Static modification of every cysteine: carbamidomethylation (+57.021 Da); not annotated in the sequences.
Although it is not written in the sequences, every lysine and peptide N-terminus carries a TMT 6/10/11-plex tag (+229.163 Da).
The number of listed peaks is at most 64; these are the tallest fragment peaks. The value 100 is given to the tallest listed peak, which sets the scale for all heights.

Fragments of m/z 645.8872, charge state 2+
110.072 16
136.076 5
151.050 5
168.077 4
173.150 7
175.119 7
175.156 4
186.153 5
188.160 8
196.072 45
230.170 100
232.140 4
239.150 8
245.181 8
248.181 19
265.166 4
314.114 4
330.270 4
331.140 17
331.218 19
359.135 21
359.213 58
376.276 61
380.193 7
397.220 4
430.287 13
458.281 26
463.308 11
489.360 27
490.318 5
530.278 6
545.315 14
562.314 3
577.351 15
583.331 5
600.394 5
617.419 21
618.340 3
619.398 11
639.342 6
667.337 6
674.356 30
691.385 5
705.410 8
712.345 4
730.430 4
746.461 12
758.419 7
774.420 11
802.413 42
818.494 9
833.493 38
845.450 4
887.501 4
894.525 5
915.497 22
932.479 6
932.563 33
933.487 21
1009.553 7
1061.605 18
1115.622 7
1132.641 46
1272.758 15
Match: EVSEQLK
Probability correct: 0.99
Modified residues: only the fixed ones; Molecular formula: C51[13C]8H101N11[15N]2O18; Monoisotopic mass: 1289.7597 Da; Precursor error: +0.1 ppm; Matched intensity: 55%; Backbone bonds with an ion: 6 of 6; Precursor neutral mass: 1289.760 Da; Order not shown by the fragments: none
Peak annotations: 230.170 [tag ion] | 331.218 [a1] | 359.213 [b1] | 376.276 [y1] | 430.287 [a2] | 458.281 [b2] | 489.360 [y2] | 545.315 [b3] | 600.394 [y3-NH3] | 617.419 [y3] | 674.356 [b4] | 746.461 [y4] | 774.420 [a5] | 802.413 [b5] | 833.493 [y5] | 887.501 [a6] | 915.497 [b6] | 932.563 [y6]

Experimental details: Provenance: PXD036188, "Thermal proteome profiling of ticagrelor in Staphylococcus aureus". Derived from Staphylococcus aureus. The sample: tmt mix: ticagrelor doses and temperatures (2D thermal proteome profiling). Proteolysis was carried out with trypsin. MS/MS acquired on Q Exactive.